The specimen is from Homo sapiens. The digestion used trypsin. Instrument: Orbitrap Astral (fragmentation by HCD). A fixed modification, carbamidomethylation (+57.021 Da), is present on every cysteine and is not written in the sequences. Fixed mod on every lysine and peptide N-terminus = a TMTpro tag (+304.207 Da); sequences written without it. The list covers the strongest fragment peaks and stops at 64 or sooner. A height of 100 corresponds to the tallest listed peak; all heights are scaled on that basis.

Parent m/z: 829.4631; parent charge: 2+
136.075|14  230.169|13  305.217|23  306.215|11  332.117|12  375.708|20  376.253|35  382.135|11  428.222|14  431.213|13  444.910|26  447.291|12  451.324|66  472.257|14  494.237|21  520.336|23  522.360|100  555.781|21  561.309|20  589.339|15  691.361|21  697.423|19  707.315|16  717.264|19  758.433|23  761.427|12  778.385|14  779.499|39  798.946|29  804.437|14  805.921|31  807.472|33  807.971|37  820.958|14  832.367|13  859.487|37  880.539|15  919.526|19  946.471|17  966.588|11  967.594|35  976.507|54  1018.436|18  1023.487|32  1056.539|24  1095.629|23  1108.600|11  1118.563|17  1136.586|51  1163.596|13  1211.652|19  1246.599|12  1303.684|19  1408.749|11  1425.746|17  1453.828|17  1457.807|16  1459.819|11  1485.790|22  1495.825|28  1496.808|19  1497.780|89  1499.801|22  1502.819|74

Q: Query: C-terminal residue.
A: K, that is, lysine.

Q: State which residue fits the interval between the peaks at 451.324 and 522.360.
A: That is a gap of 71.036, so it matches alanine (A) (residue mass 71.037).

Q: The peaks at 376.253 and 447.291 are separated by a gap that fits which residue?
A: The spacing comes out at 71.038. That corresponds to alanine (A), residue mass 71.037.

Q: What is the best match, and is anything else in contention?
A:
1) AADESTGSIAK: 99%

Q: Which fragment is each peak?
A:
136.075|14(unassigned)  230.169|13(unassigned)  305.217|23(tag ion)  306.215|11(unassigned)  332.117|12(unassigned)  375.708|20(unassigned)  376.253|35(b1)  382.135|11(unassigned)  428.222|14(unassigned)  431.213|13(unassigned)  444.910|26(unassigned)  447.291|12(b2)  451.324|66(y1)  472.257|14(unassigned)  494.237|21(unassigned)  520.336|23(unassigned)  522.360|100(y2)  555.781|21(unassigned)  561.309|20(unassigned)  589.339|15(unassigned)  691.361|21(b4)  697.423|19(unassigned)  707.315|16(unassigned)  717.264|19(unassigned)  758.433|23(unassigned)  761.427|12(unassigned)  778.385|14(b5)  779.499|39(y5)  798.946|29(unassigned)  804.437|14(unassigned)  805.921|31(unassigned)  807.472|33(unassigned)  807.971|37(unassigned)  820.958|14(prec-17^2)  832.367|13(unassigned)  859.487|37(unassigned)  880.539|15(y6)  919.526|19(unassigned)  946.471|17(unassigned)  966.588|11(unassigned)  967.594|35(unassigned)  976.507|54(unassigned)  1018.436|18(unassigned)  1023.487|32(b8)  1056.539|24(unassigned)  1095.629|23(unassigned)  1108.600|11(unassigned)  1118.563|17(b9-18)  1136.586|51(b9)  1163.596|13(unassigned)  1211.652|19(y9)  1246.599|12(unassigned)  1303.684|19(unassigned)  1408.749|11(unassigned)  1425.746|17(unassigned)  1453.828|17(unassigned)  1457.807|16(unassigned)  1459.819|11(unassigned)  1485.790|22(unassigned)  1495.825|28(unassigned)  1496.808|19(unassigned)  1497.780|89(unassigned)  1499.801|22(unassigned)  1502.819|74(unassigned)

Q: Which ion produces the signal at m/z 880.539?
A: The peak at m/z 880.539 is the ion y6, which here means the last 6 residues (TGSIAK), charge 1+.